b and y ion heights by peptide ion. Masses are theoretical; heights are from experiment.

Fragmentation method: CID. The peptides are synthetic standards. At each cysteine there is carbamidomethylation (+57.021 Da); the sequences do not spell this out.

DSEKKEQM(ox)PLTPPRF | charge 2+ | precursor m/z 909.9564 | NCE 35
> m=322.187 h=1.8 "y2"
> m=332.109 h=1.6 "b3"
> m=414.242 h=0.5 "y7^2"
> m=419.240 h=0.9 "y3"
> m=423.204 h=2.1 "b7^2"
> m=460.204 h=1.5 "b4"
> m=516.293 h=51.3 "y4"
> m=545.248 h=0.3 "b9^2"
> m=588.299 h=4.8 "b5"
> m=616.311 h=12.8 "y10^2"
> m=617.341 h=12.0 "y5"
> m=652.314 h=1.8 "b11^2"
> m=680.358 h=3.8 "y11^2"
> m=717.341 h=6.8 "b6"
> m=730.425 h=1.9 "y6"
> m=744.406 h=100.0 "y12^2"
> m=749.366 h=1.0 "b13^2"
> m=808.927 h=3.3 "y13^2"
> m=827.417 h=35.7 "b14^2"
> m=827.477 h=35.7 "y7"
> m=845.400 h=21.0 "b7"
> m=852.443 h=40.4 "y14^2"
> m=974.513 h=7.8 "y8"
> m=992.435 h=8.6 "b8"
> m=1089.488 h=0.5 "b9"
> m=1102.571 h=6.8 "y9"
> m=1202.572 h=5.4 "b10"
> m=1231.614 h=14.2 "y10"
> m=1303.620 h=25.8 "b11"
> m=1359.709 h=7.1 "y11"
> m=1400.673 h=0.5 "b12"
> m=1487.804 h=0.3 "y12"
> m=1497.725 h=0.2 "b13"

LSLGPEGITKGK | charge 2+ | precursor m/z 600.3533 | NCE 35
> m=201.123 h=4.3 "b2"
> m=204.134 h=6.3 "y2"
> m=302.195 h=0.2 "y6^2"
> m=314.207 h=2.5 "b3"
> m=332.229 h=3.7 "y3"
> m=366.716 h=0.3 "y7^2"
> m=371.229 h=5.1 "b4"
> m=415.243 h=17.9 "y8^2"
> m=433.277 h=13.3 "y4"
> m=443.753 h=27.4 "y9^2"
> m=468.282 h=0.6 "b5"
> m=500.295 h=100.0 "y10^2"
> m=527.301 h=0.9 "b11^2"
> m=543.811 h=48.3 "y11^2"
> m=546.361 h=3.7 "y5"
> m=603.382 h=2.6 "y6"
> m=654.346 h=1.3 "b7"
> m=732.425 h=4.0 "y7"
> m=767.430 h=3.9 "b8"
> m=829.478 h=56.3 "y8"
> m=868.477 h=6.7 "b9"
> m=886.499 h=63.9 "y9"
> m=996.572 h=7.1 "b10"
> m=999.583 h=13.1 "y10"
> m=1053.594 h=4.0 "b11"
> m=1086.615 h=2.1 "y11"

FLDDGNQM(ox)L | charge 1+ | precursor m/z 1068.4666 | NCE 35
> m=376.187 h=2.0 "b3"
> m=407.196 h=21.4 "y3"
> m=491.214 h=7.6 "b4"
> m=521.239 h=11.2 "y4"
> m=548.235 h=2.9 "b5"
> m=578.260 h=30.6 "y5"
> m=662.278 h=24.1 "b6"
> m=693.287 h=36.4 "y6"
> m=790.337 h=99.8 "b7"
> m=808.314 h=78.4 "y7"
> m=921.398 h=11.0 "y8"
> m=937.372 h=100.0 "b8"